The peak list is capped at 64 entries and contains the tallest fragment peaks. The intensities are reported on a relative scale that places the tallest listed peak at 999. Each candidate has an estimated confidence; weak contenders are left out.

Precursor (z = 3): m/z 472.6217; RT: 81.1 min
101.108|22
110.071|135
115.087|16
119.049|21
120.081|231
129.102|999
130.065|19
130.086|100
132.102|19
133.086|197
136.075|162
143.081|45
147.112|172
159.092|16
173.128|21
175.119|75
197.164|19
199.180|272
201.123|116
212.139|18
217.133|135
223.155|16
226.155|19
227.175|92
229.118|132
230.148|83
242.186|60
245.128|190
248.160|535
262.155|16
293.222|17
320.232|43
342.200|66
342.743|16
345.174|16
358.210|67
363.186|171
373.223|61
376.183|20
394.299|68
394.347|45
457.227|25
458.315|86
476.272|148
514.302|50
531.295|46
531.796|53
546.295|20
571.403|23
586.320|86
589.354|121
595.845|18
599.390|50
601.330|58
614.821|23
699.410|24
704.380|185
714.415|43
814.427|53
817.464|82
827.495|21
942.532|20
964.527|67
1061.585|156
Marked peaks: y1-H2O = 129.102, y2 = 248.160, a2 = 199.180, F immonium = 120.081, internal PF = 245.128, y6 = 704.380, y1 = 147.112, y3 = 363.186, y9 = 1061.585, y4 = 476.272, internal PF-CO = 217.133, internal ID = 229.118, y5 = 589.354, internal ID-CO = 201.123, y1-NH3 = 130.086, b2 = 227.175, internal PFIDL = 586.320, y2-H2O = 230.148, y7 = 817.464, y8 = 964.527, internal PFI = 358.210, internal IDL = 342.200, internal KPF = 373.223, internal LK = 242.186, y9(2+) isotope = 531.796, b5 = 599.390, y9(2+) = 531.295, internal DLLD = 457.227, internal PFIDLL = 699.410, K immonium = 101.108, b7 = 827.495, internal FID = 376.183, internal KP = 226.155, y3-H2O = 345.174
Peptide call: ILKPFIDLLDTK, 0.99
Chemical formula: C68H114N14O18 | Intensity explained: 77% | Bonds covered: 10 of 11 | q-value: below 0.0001 | Protein match: Importin subunit alpha (Pen, P52295) | Protein's organism: Drosophila melanogaster | Observed mass: 1414.843 Da

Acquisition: The material is from Drosophila melanogaster. The peptides result from digestion with trypsin. Fragmentation: HCD; instrument: Q Exactive.